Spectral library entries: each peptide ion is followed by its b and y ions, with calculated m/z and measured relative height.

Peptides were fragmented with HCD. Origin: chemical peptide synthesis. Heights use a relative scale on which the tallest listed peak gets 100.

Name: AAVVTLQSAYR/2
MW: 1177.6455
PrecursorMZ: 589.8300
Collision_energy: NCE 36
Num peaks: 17
143.08 21 b2+
175.12 14 y1+
242.15 56 b3+
312.66 1 y5++
338.18 6 y2+
341.22 4 b4+
369.20 1 y6++
409.22 5 y3+
419.72 1 y7++
442.27 3 b5+
496.25 21 y4+
624.31 35 y5+
737.39 36 y6+
838.44 100 y7+
937.51 57 y8+
1036.58 9 y9+
1107.62 1 y10+

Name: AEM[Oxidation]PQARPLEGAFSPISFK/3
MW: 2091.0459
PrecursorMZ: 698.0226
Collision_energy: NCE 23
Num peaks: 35
147.11 1 y1+
201.09 7 b2+
294.18 1 y2+
348.12 19 b3+
381.21 1 y3+
400.69 1 b7++
413.23 1 y7++
445.18 1 b4+
449.22 1 b8++
505.76 1 b9++
570.28 3 b10++
573.23 1 b5+
591.35 2 y5+
598.79 1 b11++
634.31 4 b12++
644.27 1 b6+
646.85 2 y12++
678.38 3 y6+
707.84 1 b13++
724.90 4 y13++
751.36 1 b14++
760.42 5 y14++
800.37 1 b7+
824.45 2 y15++
825.45 6 y7+
856.43 1 b16++
872.97 100 y16++
896.49 1 y8+
946.49 10 y17++
953.51 5 y9+
1010.51 1 b9+
1082.55 2 y10+
1196.57 1 b11+
1267.61 1 b12+
1292.69 1 y12+

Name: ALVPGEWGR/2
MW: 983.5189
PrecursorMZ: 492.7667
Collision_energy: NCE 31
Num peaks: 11
175.12 2 y1+
185.13 42 b2+
232.14 1 y2+
284.20 4 b3+
351.17 57 y6++
400.71 5 y7++
418.22 6 y3+
547.26 3 y4+
604.28 15 y5+
701.34 100 y6+
800.40 8 y7+